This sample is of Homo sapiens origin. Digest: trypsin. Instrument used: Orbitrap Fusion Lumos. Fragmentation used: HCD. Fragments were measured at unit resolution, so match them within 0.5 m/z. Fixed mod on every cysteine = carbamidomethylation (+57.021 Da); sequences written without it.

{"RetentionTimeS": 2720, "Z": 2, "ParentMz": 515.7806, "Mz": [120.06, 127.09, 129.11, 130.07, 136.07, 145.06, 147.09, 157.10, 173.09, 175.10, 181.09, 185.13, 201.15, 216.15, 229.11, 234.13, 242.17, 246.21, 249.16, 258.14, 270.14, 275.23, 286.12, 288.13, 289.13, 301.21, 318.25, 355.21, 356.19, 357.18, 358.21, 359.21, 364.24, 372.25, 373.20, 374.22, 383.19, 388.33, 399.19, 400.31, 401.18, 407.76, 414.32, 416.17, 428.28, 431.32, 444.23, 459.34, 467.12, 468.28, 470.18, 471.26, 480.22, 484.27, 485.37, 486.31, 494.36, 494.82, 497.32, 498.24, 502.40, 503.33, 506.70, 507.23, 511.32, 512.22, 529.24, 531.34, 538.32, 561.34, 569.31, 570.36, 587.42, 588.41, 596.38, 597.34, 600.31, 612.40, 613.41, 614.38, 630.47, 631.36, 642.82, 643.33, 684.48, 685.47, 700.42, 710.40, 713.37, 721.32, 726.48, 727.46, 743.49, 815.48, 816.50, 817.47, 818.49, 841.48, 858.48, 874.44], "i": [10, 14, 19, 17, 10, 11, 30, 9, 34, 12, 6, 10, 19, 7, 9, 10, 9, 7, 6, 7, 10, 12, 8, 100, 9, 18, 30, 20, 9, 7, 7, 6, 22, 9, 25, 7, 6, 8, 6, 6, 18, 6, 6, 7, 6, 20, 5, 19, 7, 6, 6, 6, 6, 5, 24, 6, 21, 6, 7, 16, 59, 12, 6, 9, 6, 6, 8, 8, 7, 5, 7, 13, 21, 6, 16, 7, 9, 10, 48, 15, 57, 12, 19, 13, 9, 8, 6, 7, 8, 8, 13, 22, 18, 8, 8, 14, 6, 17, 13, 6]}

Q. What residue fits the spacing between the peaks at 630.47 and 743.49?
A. Observed 113.02, residue mass 113.08, matched to leucine or isoleucine (L/I).

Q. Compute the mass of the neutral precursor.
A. 1029.547 Da, where the mass equals 2 times (m/z − 1.00728).

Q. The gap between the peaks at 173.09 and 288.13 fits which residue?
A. The peaks are 115.04 apart, matching aspartate (D) with residue mass 115.03.

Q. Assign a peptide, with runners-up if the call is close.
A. {"GDDLQAIK[Carbamyl]K": "90%"}

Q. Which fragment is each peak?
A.
- 147.09: y1
- 318.25: y2
- 431.32: y3
- 502.40: y4
- 630.47: y5
- 743.49: y6
- 372.25: y6^2
- 858.48: y7
- 173.09: b2
- 288.13: b3
- 401.18: b4
- 529.24: b5
- 600.31: b6
- 713.37: b7
- 129.11: y1-H2O
- 301.21: y2-NH3
- 414.32: y3-NH3
- 485.37: y4-NH3
- 613.41: y5-NH3
- 726.48: y6-NH3
- 841.48: y7-NH3
- 270.14: b3-H2O
- 383.19: b4-H2O
- 511.32: b5-H2O
- 145.06: a2
- 486.31: y4-NH3 isotope
- 503.33: y4 isotope
- 614.38: y5-NH3 isotope
- 631.36: y5 isotope

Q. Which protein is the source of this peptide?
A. Heterogeneous nuclear ribonucleoproteins C1/C2 (HNRNPC, P07910), residues 190 to 198.

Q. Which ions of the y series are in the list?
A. y1, y2, y3, y4, y5, y6 and y7.

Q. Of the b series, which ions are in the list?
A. b2, b3, b4, b5, b6 and b7.